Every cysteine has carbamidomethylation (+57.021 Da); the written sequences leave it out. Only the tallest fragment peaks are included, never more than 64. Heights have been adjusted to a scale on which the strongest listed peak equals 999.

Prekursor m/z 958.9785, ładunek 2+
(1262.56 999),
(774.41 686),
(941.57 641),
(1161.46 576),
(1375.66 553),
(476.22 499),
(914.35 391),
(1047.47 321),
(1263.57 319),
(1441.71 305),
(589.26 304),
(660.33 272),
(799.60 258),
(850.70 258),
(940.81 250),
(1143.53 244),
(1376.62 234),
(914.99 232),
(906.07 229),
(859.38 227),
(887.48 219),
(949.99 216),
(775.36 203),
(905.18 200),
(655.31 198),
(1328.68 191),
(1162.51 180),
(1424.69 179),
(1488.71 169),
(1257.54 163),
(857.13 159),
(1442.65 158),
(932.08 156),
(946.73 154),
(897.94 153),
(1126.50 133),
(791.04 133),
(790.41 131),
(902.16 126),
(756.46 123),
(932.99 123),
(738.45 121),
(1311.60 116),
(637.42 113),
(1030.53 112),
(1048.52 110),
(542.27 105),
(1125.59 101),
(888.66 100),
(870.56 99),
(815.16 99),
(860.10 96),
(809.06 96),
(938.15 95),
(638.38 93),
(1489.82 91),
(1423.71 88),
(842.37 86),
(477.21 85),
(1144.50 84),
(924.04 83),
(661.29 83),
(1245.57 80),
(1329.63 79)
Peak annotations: 476.22 is y4+; 589.26 is y5+; 660.33 is y6+; 774.41 is y7+; 887.48 is y8+; 1047.47 is y9+; 1161.46 is y10+; 1262.56 is y11+; 1375.66 is y12+; 1488.71 is y13+; 809.06 is y14++; 859.38 is y15++; 542.27 is b5+; 655.31 is b6+; 756.46 is b7+; 1030.53 is b9+; 1143.53 is b10+; 1257.54 is b11+; 1328.68 is b12+; 1441.71 is b13+; 1245.57 is y11-NH3+; 637.42 is b6-H2O+; 738.45 is b7-H2O+; 1125.59 is b10-H2O+; 1126.50 is b10-NH3+; 1311.60 is b12-NH3+; 1423.71 is b13-H2O+; 1424.69 is b13-NH3+; 914.35 is b16++ or y16-H2O++; 949.99 is prec-H2O++; 477.21 is y4+ isotope; 661.29 is y6+ isotope; 775.36 is y7+ isotope; 888.66 is y8+ isotope; 1048.52 is y9+ isotope; 1162.51 is y10+ isotope; 1263.57 is y11+ isotope; 1329.63 is b12+ isotope; 1376.62 is y12+ isotope; 1442.65 is b13+ isotope; 1489.82 is y13+ isotope
Putative peptide: AQTQLLTNCINALRDDA
Confidence: secure
PTMs: only the fixed ones | Formula: C78H133N25O29S | Precursor error: +0.1 ppm | Share of listed intensity explained: 71% | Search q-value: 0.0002 | From protein: Sorting nexin (CGI_10006896, K1PEW1) | Protein positions: 391-407 | Protein's organism: Magallana gigas | Measured neutral mass: 1915.942 Da | Residues the ladder does not order: A1-Q2, R14-A17

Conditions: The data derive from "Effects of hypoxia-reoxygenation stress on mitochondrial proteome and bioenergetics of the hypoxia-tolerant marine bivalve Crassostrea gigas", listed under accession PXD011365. Species sampled: Magallana gigas. Experimental condition: material: gill mitochondria; extract: phosphoprotein-enriched mitochondrial proteins. The protease here was trypsin. The fragment scans are low resolution (about ±0.5 m/z).